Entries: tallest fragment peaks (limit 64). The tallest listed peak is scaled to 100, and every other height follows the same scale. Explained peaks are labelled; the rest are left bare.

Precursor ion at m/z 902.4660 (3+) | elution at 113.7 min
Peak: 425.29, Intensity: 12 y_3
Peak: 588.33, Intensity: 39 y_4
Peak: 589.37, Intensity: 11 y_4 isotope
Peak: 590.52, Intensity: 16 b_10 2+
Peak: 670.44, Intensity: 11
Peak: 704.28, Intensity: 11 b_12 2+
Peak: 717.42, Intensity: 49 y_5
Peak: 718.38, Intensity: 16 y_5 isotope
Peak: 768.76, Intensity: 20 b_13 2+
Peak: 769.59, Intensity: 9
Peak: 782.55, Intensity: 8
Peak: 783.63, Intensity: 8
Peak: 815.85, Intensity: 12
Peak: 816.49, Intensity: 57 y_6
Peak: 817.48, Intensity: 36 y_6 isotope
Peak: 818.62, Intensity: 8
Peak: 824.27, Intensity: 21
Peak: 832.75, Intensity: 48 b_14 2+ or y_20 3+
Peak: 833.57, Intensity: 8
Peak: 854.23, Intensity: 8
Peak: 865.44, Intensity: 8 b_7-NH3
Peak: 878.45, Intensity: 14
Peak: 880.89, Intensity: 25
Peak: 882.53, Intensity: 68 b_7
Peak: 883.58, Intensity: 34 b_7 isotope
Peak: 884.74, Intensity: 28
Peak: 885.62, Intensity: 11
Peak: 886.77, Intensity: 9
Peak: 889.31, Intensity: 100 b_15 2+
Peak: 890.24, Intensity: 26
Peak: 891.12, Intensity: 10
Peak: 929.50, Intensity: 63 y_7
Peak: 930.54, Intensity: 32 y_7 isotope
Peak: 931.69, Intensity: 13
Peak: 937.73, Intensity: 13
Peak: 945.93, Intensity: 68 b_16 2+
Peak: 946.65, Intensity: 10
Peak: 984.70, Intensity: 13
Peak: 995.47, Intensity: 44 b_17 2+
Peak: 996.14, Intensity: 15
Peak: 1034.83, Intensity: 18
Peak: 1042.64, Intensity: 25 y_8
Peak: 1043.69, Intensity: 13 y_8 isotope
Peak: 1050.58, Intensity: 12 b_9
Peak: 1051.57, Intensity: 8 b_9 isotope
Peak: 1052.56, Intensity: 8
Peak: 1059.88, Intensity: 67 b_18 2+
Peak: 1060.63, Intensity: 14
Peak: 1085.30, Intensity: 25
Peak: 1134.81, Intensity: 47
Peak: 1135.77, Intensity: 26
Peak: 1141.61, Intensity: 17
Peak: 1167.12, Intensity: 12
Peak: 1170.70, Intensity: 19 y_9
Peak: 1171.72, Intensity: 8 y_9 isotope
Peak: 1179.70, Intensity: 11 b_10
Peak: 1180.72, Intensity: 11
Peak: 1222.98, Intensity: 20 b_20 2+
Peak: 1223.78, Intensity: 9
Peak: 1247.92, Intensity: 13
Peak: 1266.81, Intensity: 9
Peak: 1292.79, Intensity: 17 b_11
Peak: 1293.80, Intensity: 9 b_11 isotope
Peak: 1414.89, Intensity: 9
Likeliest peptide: LPERSE(cam)LPAEINEQLIVEYYSR
Probability correct: 0.25
Alternative assignments: LPE(cam)RSELPAEINEQLIVEYYSR, probability 0.25; (cam)-LPERSELPAEINEQLIVEYYSR, probability 0.20
Localization is not certain.
Neutral mass: 2704.376 Da

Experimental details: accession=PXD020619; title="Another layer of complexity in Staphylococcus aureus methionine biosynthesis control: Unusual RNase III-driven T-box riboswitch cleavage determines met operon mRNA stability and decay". Sample: Staphylococcus aureus subsp. aureus str. Newman. Conditions of this sample: strain: Newman; material: cells; medium: chemically defined medium without methionine; treatment: methionine addition after methionine deprivation; dose: 10 mM methionine; time: 240 min after methionine addition; method: Orbitrap Elite, label-free. The proteins underwent trypsin digestion. The technique used to fragment the peptides was CID. Fragment m/z values are accurate only to about 0.5.